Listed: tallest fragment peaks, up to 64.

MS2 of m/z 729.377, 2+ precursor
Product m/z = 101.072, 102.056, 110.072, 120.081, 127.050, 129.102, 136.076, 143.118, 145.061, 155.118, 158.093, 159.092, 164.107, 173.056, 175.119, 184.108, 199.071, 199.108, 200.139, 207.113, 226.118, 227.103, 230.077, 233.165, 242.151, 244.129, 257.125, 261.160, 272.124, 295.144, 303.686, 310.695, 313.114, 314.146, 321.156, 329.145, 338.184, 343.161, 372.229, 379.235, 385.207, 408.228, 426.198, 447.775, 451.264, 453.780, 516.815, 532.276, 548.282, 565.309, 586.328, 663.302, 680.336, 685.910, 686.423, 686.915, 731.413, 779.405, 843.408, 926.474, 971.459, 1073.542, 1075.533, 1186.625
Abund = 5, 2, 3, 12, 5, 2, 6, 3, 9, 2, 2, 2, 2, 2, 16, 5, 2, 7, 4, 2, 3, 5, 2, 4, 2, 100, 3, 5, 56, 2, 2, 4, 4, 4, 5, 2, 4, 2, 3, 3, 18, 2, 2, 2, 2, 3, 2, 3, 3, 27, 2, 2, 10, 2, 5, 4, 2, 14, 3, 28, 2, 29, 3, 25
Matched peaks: 175.119 = y1 +R | 338.184 = y2 +Y | 451.264 = y3 +I | 565.309 = y4 +N | 680.336 = y5 +D | 779.405 = y6 +V | 926.474 = y7 +F | 1073.542 = y8 +F | 1186.625 = y9 +L | 173.056 = b1 +[Carbamidomethyl]-D | 272.124 = b2 +V | 385.207 = b3 +L | 532.276 = b4 +F | 158.093 = y1-NH3 | 321.156 = y2-NH3 | 548.282 = y4-NH3 | 145.061 = a1 | 244.129 = a2 | 230.077 = int DN | 233.165 = int LF-CO | 261.160 = int LF | 295.144 = int FF | 329.145 = int VDN | 343.161 = int DNI | 408.228 = int LFF | 120.081 = imm. F | 136.076 = imm. Y
Proposed sequence: [Carbamidomethyl]-DVLFFVDNIYR
Probability: 85%
Next best: something unlisted (confidence 15%)
Bonds covered: 10 of 10 | Observed mass: 1456.739 Da

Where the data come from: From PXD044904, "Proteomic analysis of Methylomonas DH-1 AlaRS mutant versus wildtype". The sample comes from Methylomonas sp. Sample conditions: strain: DH-1; material: cells; medium: nitrate mineral salts medium with 20% methane. Protease for the digest: trypsin. Fragmentation by HCD; spectra measured on Q Exactive Plus.